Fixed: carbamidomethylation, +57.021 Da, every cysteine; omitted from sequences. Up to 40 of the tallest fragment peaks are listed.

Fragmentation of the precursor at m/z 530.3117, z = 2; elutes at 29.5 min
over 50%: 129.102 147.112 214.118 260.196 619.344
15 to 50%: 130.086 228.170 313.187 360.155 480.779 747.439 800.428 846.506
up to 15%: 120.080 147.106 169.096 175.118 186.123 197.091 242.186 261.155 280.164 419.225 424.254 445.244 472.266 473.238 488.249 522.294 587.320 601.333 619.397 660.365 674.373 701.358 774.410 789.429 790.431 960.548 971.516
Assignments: {"260.196": "y2", "214.118": "b2", "619.344": "y5", "129.102": "y1-H2O", "147.112": "y1", "747.439": "y6", "800.428": "b7", "360.155": "internal-PFD", "846.506": "y7", "228.170": "internal-VK", "313.187": "b3", "130.086": "y1-NH3", "480.779": "y8++", "473.238": "internal-PFDI", "186.123": "a2", "197.091": "b2-NH3", "488.249": "internal-KPFD", "601.333": "y5-H2O", "960.548": "y8", "472.266": "y8-NH3++", "242.186": "y2-H2O", "120.080": "Imm-F", "522.294": "y4", "424.254": "b4-NH3", "261.155": "b5-NH3++"}
Top candidate: VNVKPFDIK (99%)
PTMs: none
Molecular formula: C50H82N12O13
Monoisotopic mass: 1058.6124 Da
Matched intensity: 89%
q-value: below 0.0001
Protein: AsmA family protein (Fjoh_1716, A5FJ68)
Location: 716-724
Taxon: Flavobacterium johnsoniae
Observed mass: 1058.609 Da
Order taken from the database: F6-D7

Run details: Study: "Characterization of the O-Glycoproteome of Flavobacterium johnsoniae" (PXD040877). The sample is from Flavobacterium johnsoniae UW101. Conditions of this sample: strain: UW101; extract: SDS-PAGE gel bands, trypsin digest. Enzymatic digestion was performed using trypsin. Measurements were performed with Orbitrap Fusion Lumos as the instrument.